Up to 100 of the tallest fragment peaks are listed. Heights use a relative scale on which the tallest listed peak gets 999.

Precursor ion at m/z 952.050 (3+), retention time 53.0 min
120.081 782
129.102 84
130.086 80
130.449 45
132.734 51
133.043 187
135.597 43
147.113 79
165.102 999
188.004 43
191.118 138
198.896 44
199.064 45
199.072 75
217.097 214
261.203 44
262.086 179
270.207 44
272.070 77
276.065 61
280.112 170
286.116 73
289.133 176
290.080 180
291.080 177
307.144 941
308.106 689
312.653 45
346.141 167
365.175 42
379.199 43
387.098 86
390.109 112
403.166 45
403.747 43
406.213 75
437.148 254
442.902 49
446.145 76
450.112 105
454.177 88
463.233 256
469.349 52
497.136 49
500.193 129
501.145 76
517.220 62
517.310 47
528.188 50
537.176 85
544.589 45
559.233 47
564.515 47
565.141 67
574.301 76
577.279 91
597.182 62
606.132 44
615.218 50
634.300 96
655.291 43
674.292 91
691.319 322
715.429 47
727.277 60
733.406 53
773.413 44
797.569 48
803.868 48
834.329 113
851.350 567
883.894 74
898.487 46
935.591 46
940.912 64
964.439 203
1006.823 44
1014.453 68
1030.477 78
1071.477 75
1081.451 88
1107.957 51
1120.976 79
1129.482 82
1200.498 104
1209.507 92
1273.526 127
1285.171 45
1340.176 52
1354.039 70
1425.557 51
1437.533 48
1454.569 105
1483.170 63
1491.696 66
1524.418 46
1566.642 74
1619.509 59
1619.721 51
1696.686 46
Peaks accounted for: {"147.113": "y1", "307.144": "y2", "406.213": "y3", "463.233": "y4", "577.279": "y5", "634.300": "y6", "691.319": "y7", "851.350": "y8", "964.439": "y9", "1491.696": "y14", "803.868": "y15++", "883.894": "y16++", "940.912": "y17++", "1014.453": "y18++", "1071.477": "y19++", "1273.526": "y22++", "308.106": "b2", "437.148": "b3", "597.182": "b4", "1354.039": "b23++", "129.102": "y1-H2O", "130.086": "y1-NH3", "289.133": "y2-H2O", "674.292": "y7-NH3", "834.329": "y8-NH3", "1200.498": "y21-NH3++", "280.112": "a2", "262.086": "int. C[Carbamidomethyl]E-CO", "272.070": "int. C[Carbamidomethyl]E-H2O", "276.065": "int. C[Carbamidomethyl]D", "286.116": "int. GGNG", "290.080": "int. C[Carbamidomethyl]E", "390.109": "int. C[Carbamidomethyl]DN", "450.112": "int. C[Carbamidomethyl]EC[Carbamidomethyl]", "537.176": "int. C[Carbamidomethyl]DNF", "565.141": "int. C[Carbamidomethyl]EC[Carbamidomethyl]D", "120.081": "immonium F", "133.043": "immonium C(cam)"}
Assignment: FC[Carbamidomethyl]EC[Carbamidomethyl]DNFNC[Carbamidomethyl]DRSNGLIC[Carbamidomethyl]GGNGVC[Carbamidomethyl]K as its M+1 isotope (strong)
Molecular formula: C112H173N37O41S5 | Explained intensity: 58% | Backbone bonds with an ion: 18 of 23 | From protein: Integrin beta-1 (ITGB1, P05556) | Residues: 552-575 | Neutral mass: 2853.128 Da (M+1 peak) | Residues whose order the peaks leave open: F1-C2, R11-L15

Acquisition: Source species: Homo sapiens. Sample details: clinical group: histologically normal; time: fetal; material: liver; extract: basic reversed-phase peptide fractionation; method: basic reversed-phase fractionation, LTQ Orbitrap Elite; fraction: 13. Digestion of the proteins employed trypsin. The method of fragmentation was HCD.